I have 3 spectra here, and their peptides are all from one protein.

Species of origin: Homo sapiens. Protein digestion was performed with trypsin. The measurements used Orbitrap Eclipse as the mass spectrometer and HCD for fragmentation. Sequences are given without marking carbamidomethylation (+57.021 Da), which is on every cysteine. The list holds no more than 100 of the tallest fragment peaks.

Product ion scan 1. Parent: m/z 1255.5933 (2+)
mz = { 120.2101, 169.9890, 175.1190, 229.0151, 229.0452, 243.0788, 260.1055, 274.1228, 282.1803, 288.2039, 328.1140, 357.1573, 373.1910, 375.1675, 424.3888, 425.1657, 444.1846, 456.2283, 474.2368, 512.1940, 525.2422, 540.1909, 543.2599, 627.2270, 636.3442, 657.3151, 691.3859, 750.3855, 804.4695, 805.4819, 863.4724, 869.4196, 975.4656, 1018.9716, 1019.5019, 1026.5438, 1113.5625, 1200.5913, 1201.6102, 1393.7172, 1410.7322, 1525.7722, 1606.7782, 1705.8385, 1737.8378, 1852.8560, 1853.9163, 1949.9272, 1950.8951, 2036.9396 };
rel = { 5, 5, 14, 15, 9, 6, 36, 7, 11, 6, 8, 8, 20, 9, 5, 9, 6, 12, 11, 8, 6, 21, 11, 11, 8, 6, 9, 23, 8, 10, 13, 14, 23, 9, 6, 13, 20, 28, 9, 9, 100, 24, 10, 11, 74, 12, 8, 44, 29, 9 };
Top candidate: VCLTSPDPDDPLSSYINANYIR
Reliability: very high
Peak labels: y1 at 175.1190, b2 at 260.1055, int. CL at 274.1228, y2 at 288.2039, int. DPD at 328.1140, int. CLT-18 at 357.1573, b3 at 373.1910, int. CLT at 375.1675, int. PDPD at 425.1657, b4-18 at 456.2283, b4 at 474.2368, int. PDPDD at 540.1909, b5-18 at 543.2599, y5 at 636.3442, y6 at 750.3855, y7 at 863.4724, y15^2 at 869.4196, y17^2 at 975.4656, y18^2 at 1018.9716, y8 at 1026.5438, y9 at 1113.5625, y10 at 1200.5913, y12-17 at 1393.7172, y12 at 1410.7322, y13 at 1525.7722, y15 at 1737.8378, y16 at 1852.8560, y17 at 1949.9272, y18 at 2036.9396

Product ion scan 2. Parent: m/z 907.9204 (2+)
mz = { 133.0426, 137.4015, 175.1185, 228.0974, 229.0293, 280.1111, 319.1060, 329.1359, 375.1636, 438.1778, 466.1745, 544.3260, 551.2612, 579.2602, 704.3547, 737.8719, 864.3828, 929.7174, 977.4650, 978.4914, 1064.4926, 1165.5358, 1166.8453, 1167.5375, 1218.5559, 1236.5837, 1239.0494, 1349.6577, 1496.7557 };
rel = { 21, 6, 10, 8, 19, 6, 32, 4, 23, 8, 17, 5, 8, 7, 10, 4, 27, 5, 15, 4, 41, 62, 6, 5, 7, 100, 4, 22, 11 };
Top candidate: TGCFIATSICCQQLR
Reliability: very high
Peak labels: C(cam) immonium at 133.0426, y1 at 175.1185, b3 at 319.1060, a4 at 438.1778, b4 at 466.1745, y4 at 544.3260, a5 at 551.2612, b5 at 579.2602, y5 at 704.3547, y6 at 864.3828, y7 at 977.4650, y8 at 1064.4926, y9 at 1165.5358, y10-18 at 1218.5559, y10 at 1236.5837, y11 at 1349.6577, y12 at 1496.7557

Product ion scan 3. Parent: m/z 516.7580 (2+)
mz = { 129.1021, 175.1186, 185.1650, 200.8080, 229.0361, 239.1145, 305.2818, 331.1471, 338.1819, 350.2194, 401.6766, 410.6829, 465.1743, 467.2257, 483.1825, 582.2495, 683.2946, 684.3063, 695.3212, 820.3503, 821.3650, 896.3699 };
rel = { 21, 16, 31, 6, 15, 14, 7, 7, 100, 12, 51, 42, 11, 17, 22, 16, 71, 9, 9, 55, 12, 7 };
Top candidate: VIHTEDYR
Reliability: very high
Peak labels: y1 at 175.1186, a2 at 185.1650, int. HT at 239.1145, y2 at 338.1819, b3 at 350.2194, y6-18^2 at 401.6766, y6^2 at 410.6829, y7^2 at 467.2257, int. HTED at 483.1825, y4 at 582.2495, y5 at 683.2946, y6 at 820.3503

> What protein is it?
Tyrosine-protein phosphatase non-receptor type 5 (PTPN5, P54829).

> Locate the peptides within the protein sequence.
VCLTSPDPDDPLSSYINANYIR (339-360), VIHTEDYR (429-436), TGCFIATSICCQQLR (503-517).

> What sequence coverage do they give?
45/565 residues (8%).